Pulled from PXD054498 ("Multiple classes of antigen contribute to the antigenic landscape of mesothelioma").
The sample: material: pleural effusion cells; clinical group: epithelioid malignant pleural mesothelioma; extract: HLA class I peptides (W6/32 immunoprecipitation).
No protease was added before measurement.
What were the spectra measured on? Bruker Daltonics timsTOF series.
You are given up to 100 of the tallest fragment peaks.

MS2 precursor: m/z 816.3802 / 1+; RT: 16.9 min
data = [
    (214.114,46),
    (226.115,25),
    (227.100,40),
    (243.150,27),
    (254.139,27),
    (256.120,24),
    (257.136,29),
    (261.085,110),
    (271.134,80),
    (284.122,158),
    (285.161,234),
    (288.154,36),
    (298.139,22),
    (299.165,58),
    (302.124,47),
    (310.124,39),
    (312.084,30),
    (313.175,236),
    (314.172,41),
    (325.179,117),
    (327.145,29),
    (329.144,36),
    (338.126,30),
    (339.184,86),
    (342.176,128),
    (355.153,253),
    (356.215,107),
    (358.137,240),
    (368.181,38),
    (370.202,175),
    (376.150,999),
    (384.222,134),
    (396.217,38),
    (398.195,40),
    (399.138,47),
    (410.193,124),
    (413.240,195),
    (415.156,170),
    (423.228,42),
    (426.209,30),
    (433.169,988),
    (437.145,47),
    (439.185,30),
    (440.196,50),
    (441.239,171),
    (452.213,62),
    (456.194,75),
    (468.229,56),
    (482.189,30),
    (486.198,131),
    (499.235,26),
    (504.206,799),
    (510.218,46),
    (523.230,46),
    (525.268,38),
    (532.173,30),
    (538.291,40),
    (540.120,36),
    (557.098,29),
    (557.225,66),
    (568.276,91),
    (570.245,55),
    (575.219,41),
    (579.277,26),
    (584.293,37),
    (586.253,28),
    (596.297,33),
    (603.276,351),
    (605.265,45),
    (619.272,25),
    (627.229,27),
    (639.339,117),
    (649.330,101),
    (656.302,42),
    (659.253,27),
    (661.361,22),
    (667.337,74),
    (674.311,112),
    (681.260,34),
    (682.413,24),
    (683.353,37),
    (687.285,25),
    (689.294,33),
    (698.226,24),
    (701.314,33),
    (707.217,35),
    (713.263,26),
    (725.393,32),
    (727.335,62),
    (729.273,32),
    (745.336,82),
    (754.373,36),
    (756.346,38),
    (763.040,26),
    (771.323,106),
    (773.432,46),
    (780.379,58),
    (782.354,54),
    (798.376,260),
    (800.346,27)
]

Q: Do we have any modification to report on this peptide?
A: Negative.

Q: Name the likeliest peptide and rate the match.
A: AAAVAGPEM
Conf.: 99%
Other contenders: n/a

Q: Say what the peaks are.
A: y3 (376.150) | y4 (433.169) | y5 (504.206) | y6 (603.276) | precursor-H2O (798.376) | int AGPE (355.153) | y3-H2O (358.137) | b4 (313.175) | a6 (413.240) | b6 (441.239) | y4-H2O (415.156) | int GPE (284.122) | b5 (384.222) | y5-H2O (486.198) | a8 (639.339) | int VAGP (325.179) | y7 (674.311) | y2-H2O (261.085) | b8-H2O (649.330) | y8 (745.336) | b8 (667.337) | y8-H2O (727.335) | int AVAG (299.165) | b3 (214.114) | y7-H2O (656.302) | b6-H2O (423.228) | b7 (538.291) | int PE (227.100) | int AGP (226.115)

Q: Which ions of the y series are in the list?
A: y3, y4, y5, y6, y7 and y8.

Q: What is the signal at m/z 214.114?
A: You are looking at b3 at m/z 214.114, which corresponds to the first 3 residues (AAA), charge 1+.